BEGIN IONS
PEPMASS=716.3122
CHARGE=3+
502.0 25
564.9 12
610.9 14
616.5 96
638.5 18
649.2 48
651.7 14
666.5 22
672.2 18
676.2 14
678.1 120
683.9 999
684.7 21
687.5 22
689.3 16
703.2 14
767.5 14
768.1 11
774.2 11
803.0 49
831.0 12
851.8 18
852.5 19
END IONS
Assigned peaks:
ion	m/z
y9²⁺	502.0
y17-H3PO4³⁺	616.5
y17³⁺	649.2
b13-H3PO4²⁺	666.5
parent-H3PO4³⁺	683.9
y15-H3PO4²⁺	803.0
Suggested sequence: SDNKAEEFGS[+79.9663]GVQEAEKNK
Assignment confidence: 90%
Modified residues: phosphorylation on S10
Monoisotopic mass: 2145.9216 Da
Error: -3.2 ppm
Share of listed intensity explained: 77%
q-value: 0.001
Residues the ladder does not order: S1-D2, N3-S10, G11-K19

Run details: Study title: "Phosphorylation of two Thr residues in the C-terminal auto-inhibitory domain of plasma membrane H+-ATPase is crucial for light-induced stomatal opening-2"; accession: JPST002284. The analysed material came from Arabidopsis thaliana. Phosphoproteome analysis of Arabidopsis guard cell protoplasts from wild type and phot1-5 phot2-1 mutant, kept under red light with or without a blue light pulse. The aim is to find which H+-ATPase sites are phosphorylated in response to blue light in a phototropin-dependent way. Sample conditions: material: guard cell protoplasts; extract: phosphopeptide enrichment (HAMMOC titania). The protease here was trypsin. Acquisition was done on LTQ Orbitrap. MS2 resolution: low (0.5 m/z tolerance).